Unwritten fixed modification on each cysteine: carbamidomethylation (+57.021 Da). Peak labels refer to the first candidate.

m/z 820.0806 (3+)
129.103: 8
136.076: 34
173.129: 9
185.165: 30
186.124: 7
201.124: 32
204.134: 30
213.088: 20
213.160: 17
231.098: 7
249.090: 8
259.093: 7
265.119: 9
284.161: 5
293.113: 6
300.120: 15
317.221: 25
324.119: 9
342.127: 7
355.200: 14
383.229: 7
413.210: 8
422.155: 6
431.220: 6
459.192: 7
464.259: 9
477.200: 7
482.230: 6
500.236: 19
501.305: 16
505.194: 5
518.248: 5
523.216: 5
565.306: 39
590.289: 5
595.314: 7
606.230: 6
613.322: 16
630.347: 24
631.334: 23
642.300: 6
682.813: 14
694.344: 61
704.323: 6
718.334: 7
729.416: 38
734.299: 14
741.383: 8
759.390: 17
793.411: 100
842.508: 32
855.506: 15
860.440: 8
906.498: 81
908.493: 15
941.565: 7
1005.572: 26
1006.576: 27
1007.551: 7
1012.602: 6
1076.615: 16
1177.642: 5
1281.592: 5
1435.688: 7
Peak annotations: y1-H2O at 129.103; imm(Y) at 136.076; a2 at 173.129; internal VI-CO at 185.165; y2-H2O at 186.124; b2 at 201.124; y2 at 204.134; internal TE-H2O at 213.088; internal VI at 213.160; internal TE at 231.098; internal TM[Oxidation] at 249.090; internal EE at 259.093; internal TY at 265.119; b3-H2O at 284.161; internal YE at 293.113; y3 at 317.221; b4-H2O at 413.210; internal YEE at 422.155; b4 at 431.220; y4 at 464.259; internal VETM[Oxidation] at 477.200; b5-H2O at 500.236; y5-CH4SO at 501.305; b5 at 518.248; y5 at 565.306; b6-H2O at 613.322; y6-CH4SO at 630.347; b6 at 631.334; y6 at 694.344; y7-CH4SO at 729.416; b7-H2O at 741.383; b7 at 759.390; y7 at 793.411; b8 at 860.440; y8 at 906.498; y9-CH4SO at 941.565; y9 at 1005.572; y9+i at 1006.576; y10-CH4SO at 1012.602; y10 at 1076.615; y11 at 1177.642; b11 at 1281.592
Sequences that fit:
1) ISTESIQTYEETAVIVETM[Oxidation]IGK | 0.99
PTMs: oxidation on M19
Elemental formula: C106H176N24O40S
Calculated monoisotopic mass: 2457.2196 Da
Share of listed intensity explained: 80%
Backbone bonds with an ion: 16 of 21
Protein's organism: Homo sapiens
Precursor neutral mass: 2457.220 Da

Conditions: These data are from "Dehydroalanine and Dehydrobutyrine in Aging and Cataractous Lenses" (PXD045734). The sample was prepared from Homo sapiens. Experimental condition: material: lens fiber cells; extract: urea-insoluble fraction. Peptides were produced with trypsin as the protease. Data were collected with HCD fragmentation on Q Exactive.